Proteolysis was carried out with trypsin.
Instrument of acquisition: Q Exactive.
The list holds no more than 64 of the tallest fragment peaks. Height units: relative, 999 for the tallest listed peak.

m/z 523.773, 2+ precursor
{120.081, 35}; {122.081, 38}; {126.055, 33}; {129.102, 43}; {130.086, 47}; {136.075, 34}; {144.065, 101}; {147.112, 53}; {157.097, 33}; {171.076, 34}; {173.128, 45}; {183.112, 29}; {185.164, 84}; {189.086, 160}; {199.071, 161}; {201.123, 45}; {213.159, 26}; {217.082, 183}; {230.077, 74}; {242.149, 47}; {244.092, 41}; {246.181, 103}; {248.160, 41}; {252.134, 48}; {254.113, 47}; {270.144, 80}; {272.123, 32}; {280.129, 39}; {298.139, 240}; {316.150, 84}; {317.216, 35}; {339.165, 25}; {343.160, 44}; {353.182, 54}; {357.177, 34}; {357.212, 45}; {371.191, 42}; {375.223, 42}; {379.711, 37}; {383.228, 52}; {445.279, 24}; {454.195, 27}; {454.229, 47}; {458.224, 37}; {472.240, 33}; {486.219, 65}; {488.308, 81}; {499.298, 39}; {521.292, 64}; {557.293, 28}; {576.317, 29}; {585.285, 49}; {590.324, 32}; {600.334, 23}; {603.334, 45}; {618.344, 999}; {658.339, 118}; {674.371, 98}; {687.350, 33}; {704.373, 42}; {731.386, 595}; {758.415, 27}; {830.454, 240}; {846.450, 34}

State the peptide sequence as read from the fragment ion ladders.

Neutral mass 1045.531 Da (precursor m/z 523.773, 2+).

Reading from the C-terminal end, the y series starts at water plus a proton (19.018):
y1 147.112: +128.094 = K
y2 246.181: +99.069 = V
y3 375.223: +129.042 = E
y4 488.308: +113.085 = L/I
y5 603.334: +115.026 = D
y6 674.371: +71.037 = A
y7 731.386: +57.015 = G
y8 830.454: +99.068 = V
Difference between MH+ and the last y ion: 216.08 = perhaps C + L/I, or D + T, or E + S (order unknown)

b ladder as read from the N-terminus, with a proton (1.007) as the base:
b2 217.082: +216.075 = perhaps C + L/I, or D + T, or E + S (order unknown)
b3 316.150: +99.068 = V

These singly charged ions give only part of the sequence: {216.075}VGADLEVK. Any L could be I.

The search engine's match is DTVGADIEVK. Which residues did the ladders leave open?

216.075: DT, 216.075 by calculation
Calculated mass 1045.529 Da; observed 1045.531 Da.

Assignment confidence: 0.99
Identified fragments: y7 at 731.386; b3-H2O at 298.139; y8 at 830.454; b2 at 217.082; b2-H2O at 199.071; a2 at 189.086; y2 at 246.181; y6 at 674.371; b3 at 316.150; y4 at 488.308; y1 at 147.112; y1-NH3 at 130.086; y3-H2O at 357.212; internal TV-CO at 173.128; internal TV at 201.123; y5 at 603.334; internal VGAD at 343.160; y1-H2O at 129.102; y3 at 375.223; internal GAD at 244.092; internal GADI at 357.177; internal VG at 157.097; internal TV-H2O at 183.112